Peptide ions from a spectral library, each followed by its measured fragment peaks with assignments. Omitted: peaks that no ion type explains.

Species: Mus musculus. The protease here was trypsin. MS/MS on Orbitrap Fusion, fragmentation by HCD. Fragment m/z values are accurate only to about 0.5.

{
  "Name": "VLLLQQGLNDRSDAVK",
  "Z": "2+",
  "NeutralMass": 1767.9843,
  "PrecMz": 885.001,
  "m_z": [129.1,147.1,185.1,213.1,317.2,326.3,439.2,550.2,695.6,722.6,762.6,779.1,979.6,1057.5,1074.6,1185.5,1202.7,1203.7,1330.7],
  "intensity": [67,53,23,47,23,74,100,28,28,67,24,86,25,22,78,23,46,20,24],
  "assignment": ["y1-18","y1","a2","b2","y3","b3","b4","b5-17","b6","y13^2","b14^2","y14^2","b9","y10-17","y10","y11-17","y11","y11+i","y12"]
}
Confidence in the match: 99%

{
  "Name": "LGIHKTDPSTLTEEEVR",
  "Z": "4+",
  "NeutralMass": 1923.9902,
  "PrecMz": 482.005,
  "m_z": [157.2,175.1,274.2,284.2,383.3,385.2,403.3,517.0,526.0,532.3,533.3,643.3,661.4,662.3,762.4,763.4,765.4,766.4,857.5,931.5,958.5,1032.5,1050.6,1051.6],
  "intensity": [24,63,66,22,19,15,57,68,71,100,37,28,71,26,34,16,24,14,5,4,3,6,8,5],
  "assignment": ["y1-18","y1","y2","b3","b7^2","y3-18","y3","b10-18^2","b10^2","y4","y4+i","y5-18","y5","y5+i","y6","y6+i","b7","b7+i","y7-18","b9-18","y8-18","b10-18","b10","b10+i"]
}
Confidence in the match: 99%

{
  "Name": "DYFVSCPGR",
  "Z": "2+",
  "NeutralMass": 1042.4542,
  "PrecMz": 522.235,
  "m_z": [120.2,136.1,175.2,251.1,279.1,312.2,329.2,408.1,426.2,427.3,432.3,433.3,513.4,519.3,618.3,619.3,748.4,765.4,766.4],
  "intensity": [20,11,10,91,51,12,10,3,16,4,13,4,8,100,69,26,3,49,27],
  "assignment": ["imm. F","imm. Y","y1","a2","b2","y3-17","y3","b3-18","b3","b3+i","y4","y4+i","precursor-18^2","y5","y6","y6+i","y7-17","y7","y7+i"]
}
Confidence in the match: 99%